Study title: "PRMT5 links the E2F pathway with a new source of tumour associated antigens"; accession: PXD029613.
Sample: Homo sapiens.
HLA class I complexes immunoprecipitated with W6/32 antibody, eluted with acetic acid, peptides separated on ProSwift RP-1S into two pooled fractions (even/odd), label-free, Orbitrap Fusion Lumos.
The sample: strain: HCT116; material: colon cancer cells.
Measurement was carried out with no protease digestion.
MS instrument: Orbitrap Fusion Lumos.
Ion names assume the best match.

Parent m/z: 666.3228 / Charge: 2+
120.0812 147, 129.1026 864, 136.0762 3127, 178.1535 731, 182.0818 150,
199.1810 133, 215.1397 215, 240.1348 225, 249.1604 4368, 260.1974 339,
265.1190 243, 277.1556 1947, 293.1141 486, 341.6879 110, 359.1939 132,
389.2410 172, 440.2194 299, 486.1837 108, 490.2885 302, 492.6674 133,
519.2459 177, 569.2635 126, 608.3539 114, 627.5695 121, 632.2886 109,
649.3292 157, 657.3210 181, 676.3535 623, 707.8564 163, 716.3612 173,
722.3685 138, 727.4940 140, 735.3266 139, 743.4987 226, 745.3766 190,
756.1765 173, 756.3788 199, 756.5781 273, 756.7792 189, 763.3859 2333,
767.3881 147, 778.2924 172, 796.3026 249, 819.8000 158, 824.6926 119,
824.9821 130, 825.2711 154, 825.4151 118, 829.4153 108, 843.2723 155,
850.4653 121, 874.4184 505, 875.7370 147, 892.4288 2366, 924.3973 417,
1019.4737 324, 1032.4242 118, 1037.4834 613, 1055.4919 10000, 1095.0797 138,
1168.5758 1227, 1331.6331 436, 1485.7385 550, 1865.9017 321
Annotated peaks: 1055.49 (y9), 249.16 (a2), 136.08 (imm(Y)), 892.43 (y8), 763.39 (y7), 277.16 (b2), 1168.58 (y10), 676.35 (y6), 1037.48 (y9-H2O), 874.42 (y8-H2O), 293.11 (YE internal), 1331.63 (prec), 260.20 (y2), 490.29 (y4), 440.22 (b3), 265.12 (YE-CO internal), 745.38 (y7-H2O), 657.32 (prec-H2O 2+), 519.25 (y9-H2O 2+), 389.24 (y3), 359.19 (TEK internal), 569.26 (b4)
Suggested sequence: YLYESGETEKL
Estimated probability: 99%
Modified residues: none; Elemental formula: C60H90N12O22; Precursor mass error: +1.3 ppm; Share of listed intensity explained: 77%; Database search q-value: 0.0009; Organism: Homo sapiens; Measured neutral mass: 1330.631 Da; Order not shown by the fragments: G6-E7, K10-L11